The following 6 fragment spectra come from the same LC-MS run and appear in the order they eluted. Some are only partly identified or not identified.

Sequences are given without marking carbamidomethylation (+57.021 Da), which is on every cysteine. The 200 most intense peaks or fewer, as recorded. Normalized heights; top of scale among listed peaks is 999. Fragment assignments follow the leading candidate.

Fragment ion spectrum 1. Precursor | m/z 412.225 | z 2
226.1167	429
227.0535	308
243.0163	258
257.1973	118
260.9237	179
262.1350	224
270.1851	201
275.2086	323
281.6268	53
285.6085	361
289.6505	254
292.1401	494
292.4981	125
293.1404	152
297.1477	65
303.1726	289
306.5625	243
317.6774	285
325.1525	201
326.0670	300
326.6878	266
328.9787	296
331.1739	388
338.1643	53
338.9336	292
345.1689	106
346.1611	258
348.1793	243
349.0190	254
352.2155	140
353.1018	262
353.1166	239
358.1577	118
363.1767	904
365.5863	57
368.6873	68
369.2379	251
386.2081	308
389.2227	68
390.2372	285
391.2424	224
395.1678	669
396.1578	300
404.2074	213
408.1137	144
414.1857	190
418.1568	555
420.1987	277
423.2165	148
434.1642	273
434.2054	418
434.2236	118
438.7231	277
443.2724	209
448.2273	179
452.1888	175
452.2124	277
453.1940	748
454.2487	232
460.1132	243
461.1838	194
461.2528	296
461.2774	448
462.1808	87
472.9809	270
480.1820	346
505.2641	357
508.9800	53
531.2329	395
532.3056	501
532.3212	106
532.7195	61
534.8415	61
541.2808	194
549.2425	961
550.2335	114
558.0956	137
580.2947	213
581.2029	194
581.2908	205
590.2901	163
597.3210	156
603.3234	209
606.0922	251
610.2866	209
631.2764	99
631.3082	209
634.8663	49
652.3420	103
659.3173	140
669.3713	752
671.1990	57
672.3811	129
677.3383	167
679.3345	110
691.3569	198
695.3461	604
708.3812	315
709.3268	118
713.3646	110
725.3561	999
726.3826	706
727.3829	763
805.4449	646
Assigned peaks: y2 +KK at 275.2086 | y3 +D at 390.2372 | y4 +A at 461.2774 | y5 +A at 532.3056 | y6 +H at 669.3713 | y7 +G at 726.3826 | b3 +PGH at 292.1401 | b4 +A at 363.1767 | b5 +A at 434.2236 | b6 +D at 549.2425 | b7 +K at 677.3383 | y2-H2O at 257.1973 | y6-NH3 at 652.3420 | y7-H2O at 708.3812 | b4-H2O at 345.1689 | b6-H2O at 531.2329 | b7-H2O at 659.3173 | int. HAAD at 395.1678 | b3 M+1 at 293.1404
Best candidate: PGHAADKK (near certain)
Molecular formula: C35H58N12O11
Observed mass: 822.435 Da

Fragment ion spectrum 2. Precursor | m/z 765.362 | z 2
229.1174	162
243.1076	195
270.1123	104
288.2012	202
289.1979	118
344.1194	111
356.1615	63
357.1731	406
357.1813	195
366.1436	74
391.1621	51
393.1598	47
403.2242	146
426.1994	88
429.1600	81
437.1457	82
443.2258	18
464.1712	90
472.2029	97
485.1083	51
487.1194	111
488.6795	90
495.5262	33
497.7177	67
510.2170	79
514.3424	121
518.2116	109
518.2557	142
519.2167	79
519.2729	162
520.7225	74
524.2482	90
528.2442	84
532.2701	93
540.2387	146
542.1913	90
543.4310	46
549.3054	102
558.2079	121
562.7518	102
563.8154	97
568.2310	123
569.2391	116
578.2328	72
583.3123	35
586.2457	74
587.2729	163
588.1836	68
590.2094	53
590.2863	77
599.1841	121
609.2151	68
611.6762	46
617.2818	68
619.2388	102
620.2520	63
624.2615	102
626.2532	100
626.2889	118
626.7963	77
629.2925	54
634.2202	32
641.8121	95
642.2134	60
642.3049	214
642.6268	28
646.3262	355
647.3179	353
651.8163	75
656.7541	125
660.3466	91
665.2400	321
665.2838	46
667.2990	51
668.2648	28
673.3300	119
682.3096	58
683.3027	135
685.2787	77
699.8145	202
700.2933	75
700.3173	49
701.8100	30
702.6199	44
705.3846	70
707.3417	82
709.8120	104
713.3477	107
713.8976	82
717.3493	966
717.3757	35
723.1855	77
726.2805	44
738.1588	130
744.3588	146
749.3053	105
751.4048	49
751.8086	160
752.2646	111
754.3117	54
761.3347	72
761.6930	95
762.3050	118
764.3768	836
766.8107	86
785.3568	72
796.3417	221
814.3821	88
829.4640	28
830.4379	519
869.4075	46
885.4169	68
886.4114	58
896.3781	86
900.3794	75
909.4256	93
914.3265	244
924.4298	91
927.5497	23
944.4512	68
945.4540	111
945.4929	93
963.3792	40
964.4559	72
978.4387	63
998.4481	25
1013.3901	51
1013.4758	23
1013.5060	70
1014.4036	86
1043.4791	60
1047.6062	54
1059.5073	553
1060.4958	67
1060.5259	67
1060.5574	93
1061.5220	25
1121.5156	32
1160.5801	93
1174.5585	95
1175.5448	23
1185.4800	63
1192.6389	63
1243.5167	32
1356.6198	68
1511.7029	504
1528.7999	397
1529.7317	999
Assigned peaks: y2 +LR at 288.2012 | y3 +D at 403.2242 | y4 +D at 518.2557 | y5 +Q at 646.3262 | y6 +A at 717.3493 | y7 +L at 830.4379 | y8 +N[Deamidated] at 945.4540 | y9 +N at 1059.5073 | y10++ +N at 587.2729 | b2 +LD at 229.1174 | b3 +Q at 357.1731 | b6 +NNN[Deamidated] at 700.2933 | y5-NH3 at 629.2925 | y11-H2O++ at 642.3049 | y12-H2O++ at 699.8145 | b5-NH3 at 568.2310 | b7-NH3 at 796.3417 | int. NNN[Deamidated] at 344.1194 | int. QDDL at 472.2029 | y12-H2O++ M+1 at 700.3173
Best candidate: LDQNNN[Deamidated]LAQDDLR (very likely) or LDQNN[Deamidated]NLAQDDLR (long shot)
Molecular formula: C61H100N20O26
Observed mass: 1528.709 Da

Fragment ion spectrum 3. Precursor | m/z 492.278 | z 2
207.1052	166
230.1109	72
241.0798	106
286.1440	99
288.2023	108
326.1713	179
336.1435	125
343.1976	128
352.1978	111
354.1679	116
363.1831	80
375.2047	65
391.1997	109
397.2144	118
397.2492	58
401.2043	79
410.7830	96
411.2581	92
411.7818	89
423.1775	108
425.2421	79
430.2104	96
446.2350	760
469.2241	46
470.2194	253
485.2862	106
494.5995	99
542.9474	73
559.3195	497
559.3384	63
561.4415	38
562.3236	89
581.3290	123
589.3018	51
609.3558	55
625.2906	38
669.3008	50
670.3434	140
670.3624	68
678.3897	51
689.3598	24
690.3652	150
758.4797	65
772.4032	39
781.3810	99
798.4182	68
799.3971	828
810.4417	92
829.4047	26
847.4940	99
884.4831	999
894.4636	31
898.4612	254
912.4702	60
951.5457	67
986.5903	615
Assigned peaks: y3 +EAR at 375.2047 | y4 +A at 446.2350 | y5 +L at 559.3195 | y6 +E[Dehydrated] at 670.3434 | y8 +LT at 884.4831 | b4 at 425.2421 | b6 +LA at 609.3558 | int. LTE[Dehydrated] at 326.1713
Best candidate: VLTE[Dehydrated]LAEAR (likely) or VLT[Dehydrated]ELAEAR (long shot)
Observed mass: 982.541 Da

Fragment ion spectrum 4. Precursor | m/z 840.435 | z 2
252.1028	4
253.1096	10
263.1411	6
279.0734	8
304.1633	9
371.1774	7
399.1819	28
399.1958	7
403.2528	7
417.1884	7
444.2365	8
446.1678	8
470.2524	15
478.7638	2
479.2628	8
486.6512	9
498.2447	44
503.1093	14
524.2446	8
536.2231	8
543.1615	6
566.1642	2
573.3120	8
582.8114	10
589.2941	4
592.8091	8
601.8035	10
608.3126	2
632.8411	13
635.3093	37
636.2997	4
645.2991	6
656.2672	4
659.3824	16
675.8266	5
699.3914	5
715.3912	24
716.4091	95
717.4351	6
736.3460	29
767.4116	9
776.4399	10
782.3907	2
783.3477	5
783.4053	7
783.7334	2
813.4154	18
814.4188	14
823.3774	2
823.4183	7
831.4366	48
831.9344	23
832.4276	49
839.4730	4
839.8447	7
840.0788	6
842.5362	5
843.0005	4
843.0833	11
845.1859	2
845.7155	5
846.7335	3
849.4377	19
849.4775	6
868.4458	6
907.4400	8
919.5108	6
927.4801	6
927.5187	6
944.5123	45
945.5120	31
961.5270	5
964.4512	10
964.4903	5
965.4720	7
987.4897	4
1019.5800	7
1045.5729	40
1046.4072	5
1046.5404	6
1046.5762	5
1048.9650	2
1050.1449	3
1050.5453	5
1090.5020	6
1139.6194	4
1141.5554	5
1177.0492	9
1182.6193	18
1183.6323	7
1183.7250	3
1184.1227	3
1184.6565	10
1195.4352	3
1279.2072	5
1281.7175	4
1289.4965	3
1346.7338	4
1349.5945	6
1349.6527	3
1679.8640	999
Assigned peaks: y7 at 659.3824 | y8 +G at 716.4091 | y9 +N[Deamidated] at 831.4366 | y10 +L at 944.5123 | y11 +T at 1045.5729 | y12 +H at 1182.6193 | y13 +V at 1281.7175 | y15++ +HF at 783.4053 | b4 at 399.1819 | b5 +V at 498.2447 | b6 +H at 635.3093 | b7 +T at 736.3460 | b8 +L at 849.4377 | b9 +N[Deamidated] at 964.4512 | b14 at 1349.6527 | y8-NH3 at 699.3914 | y9-H2O at 813.4154 | y10-NH3 at 927.4801 | y12-H2O++ at 582.8114 | y13-NH3++ at 632.8411 | b11-H2O at 1090.5020 | a5 at 470.2524 | precursor at 1679.8640 | y9-H2O M+1 at 814.4188 | y10 M+1 at 945.5120 | y11 M+1 at 1046.5762 | y12 M+1 at 1183.6323
Best candidate: GGHFVHTLN[Deamidated]GSGLAVGR (very likely)
Molecular formula: C73H114N24O22
Observed mass: 1678.855 Da

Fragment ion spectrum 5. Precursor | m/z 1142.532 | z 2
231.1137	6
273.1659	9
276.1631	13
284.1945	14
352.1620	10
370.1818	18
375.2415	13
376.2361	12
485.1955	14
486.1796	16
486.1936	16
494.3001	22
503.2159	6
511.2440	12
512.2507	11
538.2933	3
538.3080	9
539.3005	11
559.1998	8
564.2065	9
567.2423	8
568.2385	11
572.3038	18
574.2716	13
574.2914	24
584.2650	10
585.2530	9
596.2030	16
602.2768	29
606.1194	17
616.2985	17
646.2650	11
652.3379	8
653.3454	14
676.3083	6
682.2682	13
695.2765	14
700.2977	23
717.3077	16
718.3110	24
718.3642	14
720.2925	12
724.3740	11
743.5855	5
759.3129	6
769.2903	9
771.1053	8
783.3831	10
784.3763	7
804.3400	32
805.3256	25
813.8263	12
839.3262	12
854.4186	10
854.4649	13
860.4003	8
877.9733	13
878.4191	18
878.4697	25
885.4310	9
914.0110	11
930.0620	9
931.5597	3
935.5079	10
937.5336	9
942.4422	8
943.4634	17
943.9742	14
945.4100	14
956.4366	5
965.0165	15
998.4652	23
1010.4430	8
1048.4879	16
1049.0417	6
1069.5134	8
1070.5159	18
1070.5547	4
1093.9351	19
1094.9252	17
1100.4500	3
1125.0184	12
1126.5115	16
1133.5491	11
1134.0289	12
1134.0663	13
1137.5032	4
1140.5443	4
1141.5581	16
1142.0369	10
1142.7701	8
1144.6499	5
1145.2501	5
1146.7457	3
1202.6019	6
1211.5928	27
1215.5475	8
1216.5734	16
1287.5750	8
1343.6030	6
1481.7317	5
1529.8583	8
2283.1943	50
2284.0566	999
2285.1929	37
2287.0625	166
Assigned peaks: y2 +TR at 276.1631 | y3 +V at 375.2415 | y4 +Y at 538.2933 | y5 +N at 652.3379 | y6 +M at 783.3831 | y9 +GGT at 998.4652 | y10 +A at 1069.5134 | y11 +A at 1140.5443 | y12 +A at 1211.5928 | y16++ at 784.3763 | b5 at 503.2159 | b6 +V at 602.2768 | b7 +D at 717.3077 | b8 +S at 804.3400 | b13 at 1215.5475 | b15 +AG at 1343.6030 | b5-H2O at 485.1955 | b5-NH3 at 486.1796 | b6-H2O at 584.2650 | b6-NH3 at 585.2530 | b12-H2O at 1126.5115 | precursor-H2O++ at 1133.5491 | precursor-NH3++ at 1134.0289 | precursor at 2284.0566
Best candidate: QGTTDVDSPTAAAAGGTMNYVTR (very likely)
Molecular formula: C93H150N28O37S
Observed mass: 2283.049 Da

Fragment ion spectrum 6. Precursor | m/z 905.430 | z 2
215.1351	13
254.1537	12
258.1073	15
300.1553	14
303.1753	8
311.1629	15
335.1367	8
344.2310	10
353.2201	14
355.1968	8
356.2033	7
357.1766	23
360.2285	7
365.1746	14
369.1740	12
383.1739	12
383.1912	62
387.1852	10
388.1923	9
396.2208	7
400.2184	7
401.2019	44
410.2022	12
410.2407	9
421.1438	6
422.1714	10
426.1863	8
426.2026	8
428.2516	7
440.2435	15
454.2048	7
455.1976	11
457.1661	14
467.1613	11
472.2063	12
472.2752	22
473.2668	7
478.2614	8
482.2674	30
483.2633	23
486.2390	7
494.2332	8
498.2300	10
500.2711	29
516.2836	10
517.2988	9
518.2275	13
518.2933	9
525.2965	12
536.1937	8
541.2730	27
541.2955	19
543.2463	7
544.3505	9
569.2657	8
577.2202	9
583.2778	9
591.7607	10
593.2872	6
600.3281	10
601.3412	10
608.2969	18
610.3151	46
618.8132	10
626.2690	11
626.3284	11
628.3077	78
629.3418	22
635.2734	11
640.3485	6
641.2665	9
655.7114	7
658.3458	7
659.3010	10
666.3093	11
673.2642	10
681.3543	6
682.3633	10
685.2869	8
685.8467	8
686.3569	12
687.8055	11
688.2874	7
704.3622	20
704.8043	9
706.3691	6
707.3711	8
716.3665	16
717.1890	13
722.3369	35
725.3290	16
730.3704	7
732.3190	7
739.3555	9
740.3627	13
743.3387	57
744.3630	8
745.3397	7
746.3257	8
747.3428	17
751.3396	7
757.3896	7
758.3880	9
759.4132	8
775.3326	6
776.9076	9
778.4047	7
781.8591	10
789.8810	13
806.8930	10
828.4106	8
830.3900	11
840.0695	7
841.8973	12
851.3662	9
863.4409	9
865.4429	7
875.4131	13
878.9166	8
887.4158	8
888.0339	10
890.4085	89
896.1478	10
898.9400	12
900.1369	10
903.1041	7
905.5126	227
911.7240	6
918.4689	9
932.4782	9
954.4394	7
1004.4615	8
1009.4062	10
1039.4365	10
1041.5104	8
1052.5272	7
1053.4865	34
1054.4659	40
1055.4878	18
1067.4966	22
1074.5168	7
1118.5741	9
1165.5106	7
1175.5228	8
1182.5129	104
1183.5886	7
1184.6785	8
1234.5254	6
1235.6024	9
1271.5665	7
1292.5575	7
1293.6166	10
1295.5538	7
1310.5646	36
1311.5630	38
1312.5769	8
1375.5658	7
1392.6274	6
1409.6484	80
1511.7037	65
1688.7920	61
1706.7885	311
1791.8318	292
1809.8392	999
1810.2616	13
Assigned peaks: y3 +GAR at 303.1753 | y4 +H at 440.2435 | y5 +T at 541.2730 | y6 +S at 628.3077 | y7 +N[Deamidated] at 743.3387 | y8 +F at 890.4085 | y9 +Y at 1053.4865 | y10++ +E at 591.7607 | y11 +Q at 1310.5646 | y12 +V at 1409.6484 | b3 +EGL at 300.1553 | b4 +T at 401.2019 | b5 +V at 500.2711 | b9 at 1067.4966 | b10 +N[Deamidated] at 1182.5129 | y7-H2O at 725.3290 | y9-H2O++ at 518.2275 | y11-H2O at 1292.5575 | y12-NH3 at 1392.6274 | y13-NH3++ at 747.3428 | b4-H2O at 383.1912 | b5-H2O at 482.2674 | b6-H2O at 610.3151 | b7-H2O at 739.3555 | b10-NH3 at 1165.5106 | b13-H2O++ at 745.3397 | a5 at 472.2752 | precursor at 1809.8392 | int. VQE at 357.1766 | y11 M+1 at 1311.5630 | y11 M+2 at 1312.5769
Best candidate: EGLTVQEYFN[Deamidated]STHGAR (near certain)
Molecular formula: C78H116N22O28
Observed mass: 1808.845 Da

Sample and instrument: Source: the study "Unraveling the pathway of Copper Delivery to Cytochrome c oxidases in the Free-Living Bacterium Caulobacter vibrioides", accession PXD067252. The sample comes from Caulobacter vibrioides NA1000. Experimental condition: strain: NA1000; material: whole cells. The peptides result from digestion with trypsin. The instrument used was timsTOF Pro.